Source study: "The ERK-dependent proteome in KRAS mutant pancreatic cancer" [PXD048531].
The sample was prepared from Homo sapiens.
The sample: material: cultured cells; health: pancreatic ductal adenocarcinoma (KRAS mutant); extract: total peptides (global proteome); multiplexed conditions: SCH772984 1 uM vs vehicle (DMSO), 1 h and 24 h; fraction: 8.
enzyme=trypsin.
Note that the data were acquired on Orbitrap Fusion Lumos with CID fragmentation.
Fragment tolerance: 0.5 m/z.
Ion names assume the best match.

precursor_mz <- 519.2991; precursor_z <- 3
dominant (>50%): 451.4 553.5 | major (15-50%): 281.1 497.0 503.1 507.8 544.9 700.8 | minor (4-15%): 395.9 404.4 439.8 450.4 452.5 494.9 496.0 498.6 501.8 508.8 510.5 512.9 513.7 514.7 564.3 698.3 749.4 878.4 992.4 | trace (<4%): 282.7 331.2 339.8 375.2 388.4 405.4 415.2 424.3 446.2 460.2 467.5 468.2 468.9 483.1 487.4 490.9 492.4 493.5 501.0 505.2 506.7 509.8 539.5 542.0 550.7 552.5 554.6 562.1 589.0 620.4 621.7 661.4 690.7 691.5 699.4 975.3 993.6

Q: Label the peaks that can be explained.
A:
451.4: y1
564.3: y2
282.7: y2^2+
339.8: y3^2+
468.9: y5^2+
620.4: b3
749.4: b4
375.2: b4^2+
878.4: b5
439.8: b5^2+
992.4: b6
497.0: b6^2+
553.5: b7^2+
661.4: y3-NH3
452.5: y1 isotope
993.6: b6 isotope

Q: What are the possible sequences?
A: (tmtpro)-VSEEENLK(tmtpro)
P(correct): 0.99

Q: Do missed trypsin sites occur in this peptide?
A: The peptide contains none.

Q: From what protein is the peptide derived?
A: RRP15-like protein (RRP15, Q9Y3B9), residues 10 to 17.

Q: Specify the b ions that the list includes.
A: b3, b4, b5, b6 and b7.